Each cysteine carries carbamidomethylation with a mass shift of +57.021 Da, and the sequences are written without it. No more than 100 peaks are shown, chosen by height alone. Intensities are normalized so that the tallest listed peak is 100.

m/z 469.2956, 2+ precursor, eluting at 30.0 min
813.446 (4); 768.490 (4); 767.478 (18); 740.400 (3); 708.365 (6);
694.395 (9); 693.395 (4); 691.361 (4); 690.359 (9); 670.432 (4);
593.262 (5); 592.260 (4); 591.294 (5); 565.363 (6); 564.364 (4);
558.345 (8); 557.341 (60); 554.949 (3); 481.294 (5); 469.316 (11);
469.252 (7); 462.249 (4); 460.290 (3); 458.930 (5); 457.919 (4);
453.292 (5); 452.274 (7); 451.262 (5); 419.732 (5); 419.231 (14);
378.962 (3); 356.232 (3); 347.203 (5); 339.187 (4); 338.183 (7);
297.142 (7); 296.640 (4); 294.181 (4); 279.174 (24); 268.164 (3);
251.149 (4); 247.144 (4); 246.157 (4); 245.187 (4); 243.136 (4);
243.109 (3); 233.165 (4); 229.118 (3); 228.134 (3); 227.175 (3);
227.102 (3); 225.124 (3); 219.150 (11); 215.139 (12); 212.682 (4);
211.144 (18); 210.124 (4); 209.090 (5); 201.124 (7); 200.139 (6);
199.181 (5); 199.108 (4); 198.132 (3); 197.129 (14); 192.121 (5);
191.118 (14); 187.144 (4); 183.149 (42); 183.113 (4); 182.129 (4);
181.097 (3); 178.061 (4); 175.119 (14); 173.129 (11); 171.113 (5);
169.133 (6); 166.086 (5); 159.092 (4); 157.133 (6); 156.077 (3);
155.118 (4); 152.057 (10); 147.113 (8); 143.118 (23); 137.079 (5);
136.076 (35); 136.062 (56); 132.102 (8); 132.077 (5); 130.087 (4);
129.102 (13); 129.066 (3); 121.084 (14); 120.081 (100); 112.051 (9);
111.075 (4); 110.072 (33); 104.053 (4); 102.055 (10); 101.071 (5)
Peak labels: y1 +R (175.12), y3 +AT (347.20), y4 +I (460.29), y5 +P (557.34), y5²⁺ (279.17), y6 +L (670.43), y7 +P (767.48), b2 +GI (171.11), b3 +P (268.16), a2 (143.12), y5 isotope (558.35)
First choice: GIPLPIATR [very strong]
Mods: none | Elemental formula: C43H76N12O11 | Backbone bonds with an ion: 6 of 8 | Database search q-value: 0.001 | Organism: Saccharomyces cerevisiae | Measured neutral mass: 936.577 Da | Stretches of unproven order: G1-I2, A7-T8

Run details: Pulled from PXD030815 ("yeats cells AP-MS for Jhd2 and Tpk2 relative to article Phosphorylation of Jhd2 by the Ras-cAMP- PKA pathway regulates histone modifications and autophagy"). Organism: Saccharomyces cerevisiae. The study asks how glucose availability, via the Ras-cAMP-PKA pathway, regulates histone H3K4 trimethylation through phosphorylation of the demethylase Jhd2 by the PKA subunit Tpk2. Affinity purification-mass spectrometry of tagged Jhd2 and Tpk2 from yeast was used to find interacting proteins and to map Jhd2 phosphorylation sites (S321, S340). The sample: material: affinity-purified protein complexes from cell lysate; medium: YPD rich medium; time: grown to OD600 1.0; extract: anti-FLAG or IgG bead affinity purification, on-bead trypsin digest. Enzymatic digestion was performed using trypsin. Recorded with HCD fragmentation (instrument: Q Exactive HF).